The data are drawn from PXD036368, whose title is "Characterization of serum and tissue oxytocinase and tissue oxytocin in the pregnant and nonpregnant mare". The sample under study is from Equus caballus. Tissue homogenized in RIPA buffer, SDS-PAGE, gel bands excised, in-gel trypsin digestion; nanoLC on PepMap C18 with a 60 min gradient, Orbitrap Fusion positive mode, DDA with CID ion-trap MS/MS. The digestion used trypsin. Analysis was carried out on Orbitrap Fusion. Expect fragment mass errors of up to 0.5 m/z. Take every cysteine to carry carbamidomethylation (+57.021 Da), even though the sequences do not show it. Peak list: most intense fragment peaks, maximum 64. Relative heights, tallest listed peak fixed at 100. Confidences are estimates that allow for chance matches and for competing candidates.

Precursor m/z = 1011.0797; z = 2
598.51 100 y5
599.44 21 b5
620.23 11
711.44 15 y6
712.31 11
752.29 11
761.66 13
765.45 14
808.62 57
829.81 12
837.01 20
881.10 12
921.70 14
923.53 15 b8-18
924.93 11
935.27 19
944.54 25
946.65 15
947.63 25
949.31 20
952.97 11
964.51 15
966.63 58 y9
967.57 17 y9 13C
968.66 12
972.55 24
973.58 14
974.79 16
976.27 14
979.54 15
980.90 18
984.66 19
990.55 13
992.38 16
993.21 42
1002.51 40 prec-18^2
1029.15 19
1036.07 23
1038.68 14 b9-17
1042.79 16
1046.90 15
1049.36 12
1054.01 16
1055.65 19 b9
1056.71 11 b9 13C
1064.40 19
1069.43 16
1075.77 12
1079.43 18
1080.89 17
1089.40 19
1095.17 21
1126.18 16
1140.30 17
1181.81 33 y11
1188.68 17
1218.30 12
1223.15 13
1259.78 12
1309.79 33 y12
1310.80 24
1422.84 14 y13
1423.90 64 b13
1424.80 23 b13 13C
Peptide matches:
  KIQTQLQTNPSAIPVINR | high
Modifications: none
Theoretical neutral mass: 2020.1429 Da
Precursor mass error: +1.0 ppm
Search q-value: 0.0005
Precursor neutral mass: 2020.145 Da
Order not shown by the fragments: K1-Q5, T8-N9, P10-A12, P14-R18